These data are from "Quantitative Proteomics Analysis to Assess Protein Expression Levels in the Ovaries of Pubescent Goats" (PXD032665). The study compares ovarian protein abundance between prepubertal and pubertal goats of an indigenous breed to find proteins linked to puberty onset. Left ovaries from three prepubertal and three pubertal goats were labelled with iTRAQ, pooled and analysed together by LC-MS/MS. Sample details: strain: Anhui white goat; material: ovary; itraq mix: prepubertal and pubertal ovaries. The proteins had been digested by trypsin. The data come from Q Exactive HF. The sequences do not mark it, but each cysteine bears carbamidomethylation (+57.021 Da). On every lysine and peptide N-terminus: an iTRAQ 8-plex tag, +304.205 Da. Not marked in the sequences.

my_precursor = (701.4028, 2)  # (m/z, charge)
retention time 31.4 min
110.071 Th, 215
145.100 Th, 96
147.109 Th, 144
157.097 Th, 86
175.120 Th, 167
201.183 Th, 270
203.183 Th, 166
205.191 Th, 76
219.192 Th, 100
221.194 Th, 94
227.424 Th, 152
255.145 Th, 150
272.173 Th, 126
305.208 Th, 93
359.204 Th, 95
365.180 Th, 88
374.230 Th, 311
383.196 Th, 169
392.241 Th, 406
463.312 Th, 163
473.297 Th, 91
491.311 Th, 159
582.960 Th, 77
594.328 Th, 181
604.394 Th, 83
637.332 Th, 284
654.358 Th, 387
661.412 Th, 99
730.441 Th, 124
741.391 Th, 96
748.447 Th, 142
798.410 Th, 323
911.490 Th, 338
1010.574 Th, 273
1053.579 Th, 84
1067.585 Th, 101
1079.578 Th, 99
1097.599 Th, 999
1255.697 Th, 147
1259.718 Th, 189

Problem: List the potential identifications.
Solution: {"SVLGSPPTSPR": 0.99}

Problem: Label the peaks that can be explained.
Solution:
y1 +R: 175.120
y2 +P: 272.173
y3 +S: 359.204
y6 +PPT: 654.358
y7 +S: 741.391
y8 +G: 798.410
y9 +L: 911.490
y10 +V: 1010.574
b1 +S: 392.241
b2 +V: 491.311
b3 +L: 604.394
b4 +G: 661.412
b5 +S: 748.447
y2-NH3: 255.145
y6-NH3: 637.332
b2-H2O: 473.297
b5-H2O: 730.441
a2: 463.312
internal SPPT: 383.196

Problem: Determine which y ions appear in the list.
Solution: y1, y2, y3, y6, y7, y8, y9 and y10.

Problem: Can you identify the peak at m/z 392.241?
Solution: Identity of m/z 392.241: b1 - the first residue (S), charge 1+.

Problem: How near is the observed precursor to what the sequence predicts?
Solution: Since the calculated m/z is 701.4038, the error works out to -1.4 ppm.